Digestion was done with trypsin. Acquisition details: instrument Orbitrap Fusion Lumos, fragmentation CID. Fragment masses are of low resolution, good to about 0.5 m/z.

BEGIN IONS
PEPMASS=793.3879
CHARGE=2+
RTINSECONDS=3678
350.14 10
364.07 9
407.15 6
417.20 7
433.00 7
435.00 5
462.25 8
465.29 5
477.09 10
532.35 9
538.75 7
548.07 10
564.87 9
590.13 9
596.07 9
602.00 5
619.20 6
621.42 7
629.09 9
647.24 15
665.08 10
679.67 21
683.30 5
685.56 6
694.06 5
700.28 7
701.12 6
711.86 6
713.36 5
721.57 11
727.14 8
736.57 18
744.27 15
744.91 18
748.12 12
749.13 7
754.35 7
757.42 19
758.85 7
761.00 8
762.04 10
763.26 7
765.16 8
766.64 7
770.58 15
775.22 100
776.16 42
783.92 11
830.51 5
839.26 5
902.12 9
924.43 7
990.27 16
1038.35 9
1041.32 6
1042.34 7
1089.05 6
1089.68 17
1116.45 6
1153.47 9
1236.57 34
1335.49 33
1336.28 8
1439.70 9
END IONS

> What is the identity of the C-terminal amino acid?
It is lysine (K).

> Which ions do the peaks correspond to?
1236.57 y10
1335.49 y11
990.27 y8
744.27 y7-H2O
647.24 y6
548.07 y5
762.04 y7
350.14 b3
596.07 b5
1439.70 b12
1038.35 b8
1153.47 b9
433.00 y4

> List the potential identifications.
LHVFVC[+125.0477]DVDGQTK (confidence 99%)